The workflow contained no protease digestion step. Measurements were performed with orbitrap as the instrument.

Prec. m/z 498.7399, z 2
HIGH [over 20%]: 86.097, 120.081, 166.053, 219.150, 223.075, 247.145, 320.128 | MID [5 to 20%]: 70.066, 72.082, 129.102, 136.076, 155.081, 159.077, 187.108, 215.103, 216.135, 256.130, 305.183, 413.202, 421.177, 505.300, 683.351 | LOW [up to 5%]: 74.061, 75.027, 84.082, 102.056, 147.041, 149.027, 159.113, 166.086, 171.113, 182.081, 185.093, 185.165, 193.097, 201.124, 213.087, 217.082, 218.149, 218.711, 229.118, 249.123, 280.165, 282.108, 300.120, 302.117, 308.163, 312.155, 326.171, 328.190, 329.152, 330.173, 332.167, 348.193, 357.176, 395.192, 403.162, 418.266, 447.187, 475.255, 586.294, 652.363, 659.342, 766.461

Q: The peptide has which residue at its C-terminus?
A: It is methionine (M).

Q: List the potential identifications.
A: FVIDTTPGM[+15.9949] 99%

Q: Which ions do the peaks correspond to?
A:
- 70.066: immonium P
- 72.082: immonium V
- 74.061: immonium T
- 86.097: immonium L/I
- 102.056: y1-CH4SO
- 120.081: immonium F
- 155.081: internal PG
- 159.077: y2-CH4SO
- 166.053: y1
- 201.124: internal ID-CO
- 217.082: internal DT
- 219.150: a2
- 223.075: y2
- 229.118: internal ID
- 247.145: b2
- 256.130: y3-CH4SO
- 302.117: y3-H2O
- 320.128: y3
- 328.190: internal VID
- 357.176: y4-CH4SO
- 403.162: y4-H2O
- 421.177: y4
- 475.255: b4
- 659.342: b6-H2O

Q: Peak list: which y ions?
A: y1, y2, y3 and y4.